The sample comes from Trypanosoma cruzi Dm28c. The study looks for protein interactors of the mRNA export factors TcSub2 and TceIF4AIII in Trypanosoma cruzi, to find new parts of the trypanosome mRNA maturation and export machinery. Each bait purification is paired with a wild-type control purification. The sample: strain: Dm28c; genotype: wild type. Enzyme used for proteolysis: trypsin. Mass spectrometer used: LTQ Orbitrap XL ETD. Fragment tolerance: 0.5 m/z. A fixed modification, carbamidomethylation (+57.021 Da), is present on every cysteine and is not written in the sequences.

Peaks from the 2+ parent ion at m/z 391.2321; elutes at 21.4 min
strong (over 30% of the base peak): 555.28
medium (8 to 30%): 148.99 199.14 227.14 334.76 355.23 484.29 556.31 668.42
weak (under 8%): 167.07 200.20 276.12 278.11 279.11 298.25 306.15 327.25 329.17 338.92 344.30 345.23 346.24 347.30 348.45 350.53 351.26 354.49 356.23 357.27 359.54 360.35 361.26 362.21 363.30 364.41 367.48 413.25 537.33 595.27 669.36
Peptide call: LLAAHEK
How sure: near certain
PTMs: none
Calculated monoisotopic mass: 780.4494 Da
Error: +0.3 ppm
Share of listed intensity explained: 65%
Backbone bonds with an ion: 5 of 6
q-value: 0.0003
Protein's organism: Trypanosoma cruzi
Precursor neutral mass: 780.450 Da
Order not fixed by the main ion series: E6-K7
Fragment matches: 555.28 is y5, 199.14 is a2, 556.31 is y5 isotope, 227.14 is b2, 484.29 is y4, 668.42 is y6, 334.76 is y6^2+, 537.33 is y5-18, 276.12 is y2, 278.11 is y5^2+, 413.25 is y3, 298.25 is b3, 351.26 is b4-18, 669.36 is y6 isotope